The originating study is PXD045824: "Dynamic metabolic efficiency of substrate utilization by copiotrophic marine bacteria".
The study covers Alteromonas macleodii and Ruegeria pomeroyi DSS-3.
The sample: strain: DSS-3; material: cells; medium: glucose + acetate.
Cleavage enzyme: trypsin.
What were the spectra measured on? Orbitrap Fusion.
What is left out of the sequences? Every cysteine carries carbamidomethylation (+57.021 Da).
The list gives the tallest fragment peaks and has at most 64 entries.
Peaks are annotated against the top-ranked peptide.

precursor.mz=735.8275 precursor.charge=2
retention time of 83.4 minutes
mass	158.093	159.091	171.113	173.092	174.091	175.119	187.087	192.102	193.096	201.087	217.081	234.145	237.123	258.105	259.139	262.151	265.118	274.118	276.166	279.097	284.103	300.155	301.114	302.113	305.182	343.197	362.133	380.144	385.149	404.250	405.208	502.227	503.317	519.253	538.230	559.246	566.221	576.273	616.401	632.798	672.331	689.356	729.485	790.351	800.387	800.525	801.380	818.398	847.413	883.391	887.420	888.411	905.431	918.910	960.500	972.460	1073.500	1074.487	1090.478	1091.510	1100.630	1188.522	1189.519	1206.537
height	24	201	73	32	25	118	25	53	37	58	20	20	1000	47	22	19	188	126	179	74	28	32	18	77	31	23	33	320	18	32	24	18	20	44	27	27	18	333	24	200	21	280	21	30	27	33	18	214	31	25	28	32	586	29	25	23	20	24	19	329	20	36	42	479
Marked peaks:
| m/z | ion |
|---|---|
| 175.119 | y(1) +R |
| 276.166 | y(2) +T |
| 405.208 | y(3) +E |
| 519.253 | y(4) +N |
| 576.273 | y(5) +G |
| 689.356 | y(6) +L |
| 818.398 | y(7) +E |
| 905.431 | y(8) +S |
| 1091.510 | y(9) +W |
| 1206.537 | y(10) +D |
| 265.118 | b(2) +TY |
| 380.144 | b(3) +D |
| 566.221 | b(4) +W |
| 158.093 | y(1)-NH3 |
| 259.139 | y(2)-NH3 |
| 502.227 | y(4)-NH3 |
| 559.246 | y(5)-NH3 |
| 672.331 | y(6)-NH3 |
| 800.387 | y(7)-H2O |
| 887.420 | y(8)-H2O |
| 888.411 | y(8)-NH3 |
| 1073.500 | y(9)-H2O |
| 1074.487 | y(9)-NH3 |
| 1188.522 | y(10)-H2O |
| 1189.519 | y(10)-NH3 |
| 362.133 | b(3)-H2O |
| 237.123 | a(2) |
| 538.230 | a(4) |
| 171.113 | internal LG |
| 217.081 | internal SE |
| 274.118 | internal WS |
| 279.097 | internal YD |
| 300.155 | internal ELG |
| 301.114 | internal GNE |
| 302.113 | internal DW |
| 159.091 | imm W |
First choice: TYDWSELGNETR
Estimated probability: 0.99
Chemical formula: C63H91N17O24; Calculated monoisotopic mass: 1469.6423 Da; Mass error: -1.3 ppm; Backbone bonds with an ion: 10 of 11; From protein: Oligopeptide/dipeptide ABC transporter, periplasmic substrate-binding protein (SPO1659, Q5LSV7); Species: Ruegeria pomeroyi